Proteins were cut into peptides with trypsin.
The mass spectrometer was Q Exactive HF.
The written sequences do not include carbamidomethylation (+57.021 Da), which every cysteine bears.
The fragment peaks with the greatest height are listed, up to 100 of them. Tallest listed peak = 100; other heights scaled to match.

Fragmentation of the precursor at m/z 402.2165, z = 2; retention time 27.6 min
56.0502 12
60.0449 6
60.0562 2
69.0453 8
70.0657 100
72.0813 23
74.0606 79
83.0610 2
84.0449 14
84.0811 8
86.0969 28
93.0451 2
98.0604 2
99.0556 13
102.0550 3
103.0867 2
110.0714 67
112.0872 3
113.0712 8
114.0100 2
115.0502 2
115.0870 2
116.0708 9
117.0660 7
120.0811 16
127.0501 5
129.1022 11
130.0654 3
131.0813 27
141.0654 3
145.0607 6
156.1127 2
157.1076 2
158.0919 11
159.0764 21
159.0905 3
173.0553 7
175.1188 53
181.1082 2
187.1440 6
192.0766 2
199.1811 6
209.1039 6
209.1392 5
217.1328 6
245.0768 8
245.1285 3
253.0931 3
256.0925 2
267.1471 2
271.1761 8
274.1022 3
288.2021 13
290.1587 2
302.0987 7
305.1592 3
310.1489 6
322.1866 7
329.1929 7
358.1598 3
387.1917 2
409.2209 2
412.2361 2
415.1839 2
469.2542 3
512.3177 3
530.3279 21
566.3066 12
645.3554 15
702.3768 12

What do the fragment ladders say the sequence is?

Precursor m/z 402.2165, charge 2+, neutral mass 802.418 Da.

y series, C-terminal residue first, counted from water plus a proton (19.018):
y1 175.1188: +156.1010 = R
y2 288.2021: +113.0833 = L/I
y4 530.3279: +242.1258 = a gap (could be E + L/I, or K + N, in either order)
y5 645.3554: +115.0275 = D
y6 702.3768: +57.0214 = G
Intact peptide (MH+) less the final y ion: 101.05 = T

b ions: N-terminus first, starting mass one proton (1.007):
b2 159.0764: +158.0691 = a gap (could be A + S, or G + T, in either order)
b3 274.1022: +115.0258 = D

Putting the steps together: TGD<242.1258>LR. This is not a full sequence. Leu and Ile weigh the same, so both are written L.

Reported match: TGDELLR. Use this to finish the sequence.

- EL: calculated 242.127, observed 242.1258
Total: 802.418 Da calculated, 802.418 Da from the precursor.

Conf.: high
Interpreted peaks: 74.0606 [a1], 84.0449 [Imm-E-H2O], 86.0969 [Imm-L/I], 102.0550 [Imm-E], 112.0872 [Imm-R-NH3], 131.0813 [a2], 141.0654 [b2-H2O], 157.1076 [y1-H2O], 158.0919 [y1-NH3], 159.0764 [b2], 175.1188 [y1], 256.0925 [b3-H2O], 271.1761 [y2-NH3], 274.1022 [b3], 288.2021 [y2], 302.0987 [internal GDE], 358.1598 [internal DEL], 415.1839 [internal GDEL], 512.3177 [y4-H2O], 530.3279 [y4], 645.3554 [y5], 702.3768 [y6]